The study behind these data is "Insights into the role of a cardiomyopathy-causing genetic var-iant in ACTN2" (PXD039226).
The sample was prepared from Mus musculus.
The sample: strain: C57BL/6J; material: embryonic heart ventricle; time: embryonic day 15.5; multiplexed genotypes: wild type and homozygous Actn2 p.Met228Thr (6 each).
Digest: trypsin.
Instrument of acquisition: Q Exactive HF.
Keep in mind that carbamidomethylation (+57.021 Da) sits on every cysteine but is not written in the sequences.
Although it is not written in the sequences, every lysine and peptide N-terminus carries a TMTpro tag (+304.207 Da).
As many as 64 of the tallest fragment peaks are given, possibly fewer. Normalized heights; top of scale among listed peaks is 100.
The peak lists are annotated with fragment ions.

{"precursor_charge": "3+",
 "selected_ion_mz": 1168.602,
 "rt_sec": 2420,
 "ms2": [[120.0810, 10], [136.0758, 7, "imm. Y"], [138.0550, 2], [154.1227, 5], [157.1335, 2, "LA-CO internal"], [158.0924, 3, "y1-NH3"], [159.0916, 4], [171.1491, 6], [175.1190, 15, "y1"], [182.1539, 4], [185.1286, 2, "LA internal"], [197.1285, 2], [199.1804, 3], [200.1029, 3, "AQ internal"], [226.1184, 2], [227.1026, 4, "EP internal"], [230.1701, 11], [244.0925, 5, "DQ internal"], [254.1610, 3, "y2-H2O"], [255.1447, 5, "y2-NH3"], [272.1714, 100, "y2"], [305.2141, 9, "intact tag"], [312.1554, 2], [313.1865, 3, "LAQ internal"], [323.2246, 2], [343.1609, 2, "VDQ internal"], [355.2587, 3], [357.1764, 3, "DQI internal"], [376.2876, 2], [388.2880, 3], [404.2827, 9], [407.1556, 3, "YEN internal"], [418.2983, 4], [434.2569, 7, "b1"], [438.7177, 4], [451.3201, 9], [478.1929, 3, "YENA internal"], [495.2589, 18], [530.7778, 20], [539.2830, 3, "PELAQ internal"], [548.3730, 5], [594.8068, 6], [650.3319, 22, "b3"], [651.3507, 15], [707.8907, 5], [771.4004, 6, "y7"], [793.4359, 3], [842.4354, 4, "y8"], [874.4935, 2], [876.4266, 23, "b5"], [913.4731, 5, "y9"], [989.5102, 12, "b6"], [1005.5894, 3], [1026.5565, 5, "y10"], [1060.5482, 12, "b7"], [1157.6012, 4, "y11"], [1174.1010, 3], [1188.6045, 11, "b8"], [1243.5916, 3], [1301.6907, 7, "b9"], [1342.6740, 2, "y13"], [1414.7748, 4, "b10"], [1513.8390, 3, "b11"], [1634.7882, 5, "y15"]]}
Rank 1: ESEPELAQLLVDQIYENAMIAAGLVDDPR 0.99
Elemental formula: C147[13C]7H248N36[15N]2O52S
Cleavages seen: 18 of 28
Source protein: Heat shock protein 75 kDa, mitochondrial (Trap1, Q9CQN1)
Protein's organism: Mus musculus
Order taken from the database: S2-E3, P4-E5, D12-I14, Y15-E16, N17-A18, G23-D27